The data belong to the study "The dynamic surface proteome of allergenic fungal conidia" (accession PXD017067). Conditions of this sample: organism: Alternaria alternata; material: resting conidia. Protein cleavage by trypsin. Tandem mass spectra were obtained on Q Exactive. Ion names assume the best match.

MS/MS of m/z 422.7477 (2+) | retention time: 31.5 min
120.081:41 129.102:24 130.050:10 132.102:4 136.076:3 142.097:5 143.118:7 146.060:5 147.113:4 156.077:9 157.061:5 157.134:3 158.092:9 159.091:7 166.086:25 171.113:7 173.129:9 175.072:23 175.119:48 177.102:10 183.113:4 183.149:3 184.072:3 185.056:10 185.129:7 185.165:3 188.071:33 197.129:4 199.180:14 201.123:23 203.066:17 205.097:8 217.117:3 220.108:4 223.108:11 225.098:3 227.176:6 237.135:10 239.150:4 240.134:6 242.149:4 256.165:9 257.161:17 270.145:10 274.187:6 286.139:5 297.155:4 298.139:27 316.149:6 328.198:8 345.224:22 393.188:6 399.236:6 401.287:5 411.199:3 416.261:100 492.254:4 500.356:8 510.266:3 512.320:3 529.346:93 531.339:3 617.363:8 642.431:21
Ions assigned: 143.12 [AV-CO internal], 157.13 [LA-CO internal], 158.09 [y1-NH3], 171.11 [AV internal], 173.13 [SL-CO internal], 175.07 [a2], 175.12 [y1], 183.11 [SL-H2O internal], 185.06 [b2-H2O], 185.13 [LA internal], 199.18 [LL-CO internal], 201.12 [SL internal], 203.07 [b2], 227.18 [LL internal], 242.15 [AAV internal], 256.17 [LAA internal], 257.16 [y2-NH3], 274.19 [y2], 298.14 [b3-H2O], 316.15 [b3], 328.20 [y3-NH3], 345.22 [y3], 399.24 [y4-NH3], 416.26 [y4], 512.32 [y5-NH3], 529.35 [y5], 642.43 [y6]
Candidates, best first:
* DSLLAAVR (almost certain)
Molecular formula: C36H65N11O12
Monoisotopic mass: 843.4814 Da
Precursor mass error: -0.7 ppm
Share of listed intensity explained: 63%
Backbone bonds with an ion: 6 of 7
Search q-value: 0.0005
Neutral mass: 843.481 Da
Residues whose order the peaks leave open: D1-S2